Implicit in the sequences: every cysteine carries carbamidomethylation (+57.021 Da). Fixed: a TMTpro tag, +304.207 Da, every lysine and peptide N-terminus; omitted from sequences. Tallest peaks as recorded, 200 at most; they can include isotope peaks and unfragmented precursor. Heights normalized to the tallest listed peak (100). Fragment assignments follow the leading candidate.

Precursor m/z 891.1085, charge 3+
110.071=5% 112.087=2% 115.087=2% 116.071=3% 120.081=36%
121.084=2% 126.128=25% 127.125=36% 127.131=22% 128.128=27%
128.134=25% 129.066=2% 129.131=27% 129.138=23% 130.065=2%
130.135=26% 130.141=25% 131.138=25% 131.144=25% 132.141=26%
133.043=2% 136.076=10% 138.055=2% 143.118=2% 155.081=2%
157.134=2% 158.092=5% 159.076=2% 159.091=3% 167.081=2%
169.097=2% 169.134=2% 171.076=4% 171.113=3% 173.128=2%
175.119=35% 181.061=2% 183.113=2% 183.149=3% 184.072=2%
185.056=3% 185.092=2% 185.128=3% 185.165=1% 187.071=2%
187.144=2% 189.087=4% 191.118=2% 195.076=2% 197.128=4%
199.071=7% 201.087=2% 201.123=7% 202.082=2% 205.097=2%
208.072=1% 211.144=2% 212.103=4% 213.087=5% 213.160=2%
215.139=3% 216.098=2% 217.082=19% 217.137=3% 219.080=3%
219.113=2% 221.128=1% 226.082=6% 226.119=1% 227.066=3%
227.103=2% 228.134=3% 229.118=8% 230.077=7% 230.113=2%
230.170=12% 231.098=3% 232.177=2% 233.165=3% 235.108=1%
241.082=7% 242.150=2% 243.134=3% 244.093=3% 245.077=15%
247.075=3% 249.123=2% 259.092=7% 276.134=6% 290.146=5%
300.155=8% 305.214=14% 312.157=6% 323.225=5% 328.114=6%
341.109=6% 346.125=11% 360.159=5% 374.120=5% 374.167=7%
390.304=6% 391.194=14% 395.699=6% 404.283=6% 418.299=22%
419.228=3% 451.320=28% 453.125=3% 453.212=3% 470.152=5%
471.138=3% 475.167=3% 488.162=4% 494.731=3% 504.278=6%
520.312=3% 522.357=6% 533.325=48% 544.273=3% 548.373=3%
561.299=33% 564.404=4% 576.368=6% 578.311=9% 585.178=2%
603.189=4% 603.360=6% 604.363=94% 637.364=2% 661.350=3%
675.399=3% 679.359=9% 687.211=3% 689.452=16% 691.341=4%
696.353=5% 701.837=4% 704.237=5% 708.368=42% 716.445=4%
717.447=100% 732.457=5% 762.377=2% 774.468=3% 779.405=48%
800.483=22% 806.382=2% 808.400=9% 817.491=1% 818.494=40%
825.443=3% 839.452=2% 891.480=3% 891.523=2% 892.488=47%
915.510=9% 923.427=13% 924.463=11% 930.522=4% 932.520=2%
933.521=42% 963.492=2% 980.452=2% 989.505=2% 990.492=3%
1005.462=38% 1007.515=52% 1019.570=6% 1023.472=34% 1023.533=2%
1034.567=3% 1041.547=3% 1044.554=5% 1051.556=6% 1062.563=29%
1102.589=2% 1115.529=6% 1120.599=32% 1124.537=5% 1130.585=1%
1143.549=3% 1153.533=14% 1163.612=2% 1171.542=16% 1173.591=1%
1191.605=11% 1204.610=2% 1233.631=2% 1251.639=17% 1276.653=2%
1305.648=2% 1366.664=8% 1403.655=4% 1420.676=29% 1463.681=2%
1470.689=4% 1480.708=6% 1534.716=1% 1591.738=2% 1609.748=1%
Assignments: 175.12: y1+ +R; 290.15: y2+ +D; 391.19: y3+ +T; 504.28: y4+ +L; 561.30: y5+ +G; 708.37: y6+ +F; 779.41: y7+ +A; 1007.52: y9+ +DL; 1120.60: y10+ +L; 1251.64: y11+ +M; 1366.66: y12+ +D; 1480.71: y13+ +N; 1609.75: y14+ +E; 418.30: b1+ +L; 533.33: b2+ +D; 604.36: b3+ +A; 717.45: b4+ +I; 818.49: b5+ +T; 933.52: b6+ +D; 1062.56: b7+ +E; 1191.61: b8+ +E; 1305.65: b9+ +N; 1420.68: b10+ +D; 158.09: y1-NH3+; 374.17: y3-NH3+; 544.27: y5-NH3+; 691.34: y6-NH3+; 762.38: y7-NH3+; 989.51: y9-H2O+; 990.49: y9-NH3+; 1102.59: y10-H2O+; 1233.63: y11-H2O+; 1463.68: y13-NH3+; 1591.74: y14-H2O+; 800.48: b5-H2O+; 915.51: b6-H2O+; 1044.55: b7-H2O+; 1173.59: b8-H2O+; 1403.66: b10-NH3+; 390.30: a1+; 576.37: a3+; 689.45: a4+; 1034.57: a7+; 1163.61: a8+; 143.12: internal-GL-CO; 157.13: internal-AI-CO; 159.08: internal-DA-CO; 171.11: internal-GL; 185.13: internal-AI; 187.07: internal-DA; 187.14: internal-IT-CO; 189.09: internal-TD-CO; 191.12: internal-AF-CO; 197.13: internal-IT-H2O; 199.07: internal-TD-H2O; 201.12: internal-LD-CO; 202.08: internal-ND-CO; 205.10: internal-FG; 215.14: internal-IT; 216.10: internal-EN-CO; 217.08: internal-TD; 219.08: internal-DM-CO; 219.11: internal-AF; 226.08: internal-EN-H2O; 227.07: internal-DE-H2O; 229.12: internal-LD; 230.08: internal-ND; 231.10: internal-EE-CO; 241.08: internal-EE-H2O; 244.09: internal-EN; 245.08: internal-DE; 247.08: internal-DM; 259.09: internal-EE; 276.13: internal-AFG; 300.16: internal-DAI; 328.11: internal-TDE-H2O; 346.13: internal-TDE; 360.16: internal-DML; 374.12: internal-DEE; 419.23: internal-FGLT; 475.17: internal-TDEE; 488.16: internal-DEEN; 112.09: immonium R-NH3; 120.08: immonium F; 305.21: whole tag; 126.13: reporter; 127.13: reporter; 127.13: reporter; 128.13: reporter; 128.13: reporter; 129.13: reporter; 129.14: reporter; 130.14: reporter; 130.14: reporter; 131.14: reporter; 131.14: reporter; 132.14: reporter; 121.08: immonium F isotope
Suggested sequence: LDAITDEENDMLDLAFGLTDR
Posterior probability: 99%
Elemental formula: C108[13C]7H184N26[15N]2O42S; Mass error: +0.7 ppm; Share of listed intensity explained: 73%; Bond coverage: 19 of 20; From protein: Adrenodoxin, mitochondrial (Fdx1, P46656); Location: 131-151; Neutral mass: 2670.304 Da

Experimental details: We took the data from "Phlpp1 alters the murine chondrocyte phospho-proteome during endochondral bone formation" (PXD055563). The sample was obtained from Mus musculus. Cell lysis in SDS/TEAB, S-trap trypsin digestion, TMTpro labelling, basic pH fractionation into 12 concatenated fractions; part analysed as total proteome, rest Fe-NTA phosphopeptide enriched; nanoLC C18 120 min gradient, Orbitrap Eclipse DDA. Sample details: material: chondrocytes; extract: total protein (unenriched); fraction: 07. Protein digestion was performed with trypsin.